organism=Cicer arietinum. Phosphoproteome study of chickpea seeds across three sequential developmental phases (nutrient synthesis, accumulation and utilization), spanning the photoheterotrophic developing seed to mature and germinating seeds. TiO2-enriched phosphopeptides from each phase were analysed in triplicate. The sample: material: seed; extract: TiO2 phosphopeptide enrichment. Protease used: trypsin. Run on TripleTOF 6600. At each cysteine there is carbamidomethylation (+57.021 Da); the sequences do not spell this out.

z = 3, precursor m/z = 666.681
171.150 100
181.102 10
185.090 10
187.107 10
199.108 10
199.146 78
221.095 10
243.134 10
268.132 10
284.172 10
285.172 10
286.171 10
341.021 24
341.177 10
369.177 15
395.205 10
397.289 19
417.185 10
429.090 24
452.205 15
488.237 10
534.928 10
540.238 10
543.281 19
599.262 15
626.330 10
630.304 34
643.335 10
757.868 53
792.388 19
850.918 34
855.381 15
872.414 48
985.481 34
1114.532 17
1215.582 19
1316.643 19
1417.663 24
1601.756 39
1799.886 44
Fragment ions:
a2	171.150
VS internal	187.107
PT internal	199.108
b2	199.146
EI internal	243.134
y2	284.172
y3-NH3	395.205
y4	543.281
y5	630.304
PTTTEI internal	643.335
y13^2	757.868
y14-H2O^2	792.388
y15^2	850.918
y7-NH3	855.381
y7	872.414
y8	985.481
y9	1114.532
y10	1215.582
y11	1316.643
y12	1417.663
y14	1601.756
y16	1799.886
Best match: VVVVSPTTTEINQSMQHK 0.99
Modifications: none
Bond coverage: 13 of 17
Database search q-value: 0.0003
Taxon: Cicer arietinum
Observed mass: 1997.021 Da
Order not shown by the fragments: N12-Q13, M15-Q16, H17-K18